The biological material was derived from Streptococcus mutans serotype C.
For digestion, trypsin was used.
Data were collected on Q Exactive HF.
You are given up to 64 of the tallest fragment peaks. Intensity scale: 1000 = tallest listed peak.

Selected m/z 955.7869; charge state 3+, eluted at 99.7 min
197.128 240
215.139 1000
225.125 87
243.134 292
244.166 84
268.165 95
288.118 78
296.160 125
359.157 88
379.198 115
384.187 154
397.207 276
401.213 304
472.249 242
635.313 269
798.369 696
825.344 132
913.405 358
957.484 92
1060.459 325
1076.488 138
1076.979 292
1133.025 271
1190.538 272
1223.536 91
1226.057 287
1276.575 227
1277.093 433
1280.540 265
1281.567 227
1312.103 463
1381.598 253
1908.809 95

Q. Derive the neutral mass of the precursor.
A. Neutral mass: 2864.339 Da; formula: (m/z − 1.00728) × 3.

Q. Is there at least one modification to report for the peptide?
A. None.

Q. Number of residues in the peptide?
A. 25 residues in total.

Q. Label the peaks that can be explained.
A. a2 215.139 | b2-18 225.125 | b2 243.134 | internal PGL 268.165 | internal TAD 288.118 | b3-18 296.160 | internal ATAD 359.157 | y3-17 384.187 | b4-18 397.207 | y3 401.213 | y4 472.249 | y5 635.313 | y6 798.369 | y7 913.405 | b9 957.484 | y8 1060.459 | y18^2 1076.488 | y19^2 1133.025 | y20^2 1190.538 | y9 1223.536 | y21^2 1226.057 | y22^2 1276.575 | y10 1280.540 | b23^2 1281.567 | y23^2 1312.103 | y11 1381.598 | y16 1908.809

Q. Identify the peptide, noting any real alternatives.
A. EIATADISRPGLEMTGYFDYYAPER
Conf.: near certain, 99%
Also possible: none found

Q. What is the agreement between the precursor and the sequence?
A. Calculated m/z 955.7848 implies an error of +2.1 ppm.